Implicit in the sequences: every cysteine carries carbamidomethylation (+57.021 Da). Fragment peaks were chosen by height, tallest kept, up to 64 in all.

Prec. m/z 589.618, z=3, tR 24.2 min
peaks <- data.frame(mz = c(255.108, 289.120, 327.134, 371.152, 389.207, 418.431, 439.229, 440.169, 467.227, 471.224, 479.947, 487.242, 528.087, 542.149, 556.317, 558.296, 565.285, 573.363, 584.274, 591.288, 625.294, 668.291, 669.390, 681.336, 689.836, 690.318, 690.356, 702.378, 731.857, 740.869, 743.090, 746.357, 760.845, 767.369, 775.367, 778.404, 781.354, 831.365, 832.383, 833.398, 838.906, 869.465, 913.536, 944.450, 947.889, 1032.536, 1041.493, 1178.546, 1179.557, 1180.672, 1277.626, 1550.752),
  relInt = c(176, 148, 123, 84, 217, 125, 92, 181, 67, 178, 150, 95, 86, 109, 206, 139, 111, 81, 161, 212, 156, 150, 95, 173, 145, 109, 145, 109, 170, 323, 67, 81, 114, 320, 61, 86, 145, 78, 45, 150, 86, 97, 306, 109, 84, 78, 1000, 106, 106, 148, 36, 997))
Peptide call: TDATTVHPLYDTYNR, firm
Modified residues: none
Chemical formula: C77H115N21O27
Monoisotopic mass: 1765.8271 Da
Matched intensity: 43%
Bonds covered: 9 of 14
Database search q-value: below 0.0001
From protein: Acetylornithine aminotransferase (argD, Q57F57)
Organism: Brucella abortus
Peaks accounted for: 371.152 is b4-H2O | 439.229 is internal TTVH | 668.291 is y5 | 681.336 is y11-NH3^2 | 689.836 is y11^2 | 731.857 is y12-NH3^2 | 767.369 is y13-NH3^2 | 831.365 is y6 | 833.398 is y14^2 | 944.450 is y7 | 1041.493 is y8 | 1178.546 is y9 | 1179.557 is y9 13C | 1277.626 is y10 | 1550.752 is y13

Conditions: Origin (species): Brucella abortus. Recorded for this sample: material: cell lysate; extract: Strep-tag affinity pull-down of MpcA (MagStrep XT beads). Proteins were digested with trypsin. The experiment used timsTOF Pro as its mass spectrometer.